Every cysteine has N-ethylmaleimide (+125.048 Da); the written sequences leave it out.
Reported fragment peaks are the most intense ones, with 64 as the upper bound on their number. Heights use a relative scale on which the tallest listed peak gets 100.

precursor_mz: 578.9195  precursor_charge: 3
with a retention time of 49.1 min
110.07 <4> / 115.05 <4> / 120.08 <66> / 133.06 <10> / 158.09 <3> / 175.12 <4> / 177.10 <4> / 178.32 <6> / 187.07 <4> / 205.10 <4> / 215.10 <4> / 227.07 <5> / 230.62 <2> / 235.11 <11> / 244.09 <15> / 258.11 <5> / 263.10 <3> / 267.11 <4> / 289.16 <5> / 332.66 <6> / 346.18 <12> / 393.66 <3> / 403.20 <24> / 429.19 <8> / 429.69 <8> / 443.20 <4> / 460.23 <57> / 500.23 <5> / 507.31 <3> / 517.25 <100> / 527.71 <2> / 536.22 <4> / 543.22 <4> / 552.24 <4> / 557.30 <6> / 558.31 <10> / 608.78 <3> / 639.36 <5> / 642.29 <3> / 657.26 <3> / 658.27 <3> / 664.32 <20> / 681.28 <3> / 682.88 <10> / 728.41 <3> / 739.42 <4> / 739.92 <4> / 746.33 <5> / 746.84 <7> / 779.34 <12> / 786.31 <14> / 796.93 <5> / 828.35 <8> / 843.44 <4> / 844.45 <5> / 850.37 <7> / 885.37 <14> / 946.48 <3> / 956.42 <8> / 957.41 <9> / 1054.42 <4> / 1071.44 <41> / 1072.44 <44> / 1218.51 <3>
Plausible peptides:
1. DQFEHEVADFGGGGGGR (0.99)
Modified residues: none
Molecular formula: C73H103N23O27
Monoisotopic mass: 1733.7394 Da
Intensity explained: 81%
Bonds covered: 12 of 16
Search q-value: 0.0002
Fragment assignments:
175.12  y1
289.16  y3
346.18  y4
403.20  y5
460.23  y6
230.62  y6++
517.25  y7
664.32  y8
332.66  y8++
779.34  y9
850.37  y10
746.33  y15++
244.09  b2
657.26  b5
786.31  b6
393.66  b6++
885.37  b7
956.42  b8
1071.44  b9
536.22  b9++
1218.51  b10
158.09  y1-NH3
500.23  y7-NH3
227.07  b2-NH3
1054.42  b9-NH3
527.71  b9-NH3++
658.27  b12-NH3++
115.05  int(GG)
177.10  int(FG-CO)
187.07  int(AD)
205.10  int(FG)
235.11  int(DF-CO)
263.10  int(DF)
267.11  int(EH)
543.22  int(FEHE)
110.07  imm. H
120.08  imm. F
746.84  y15++ isotope
957.41  b8 isotope
1072.44  b9 isotope

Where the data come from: The study covers Yarrowia lipolytica and Rhodotorula toruloides. Experimental condition: strain: IFO0880; material: cells; method: label-free data-dependent acquisition, Orbitrap Fusion Lumos. Proteolysis was carried out with trypsin. MS2 fragmentation method: HCD.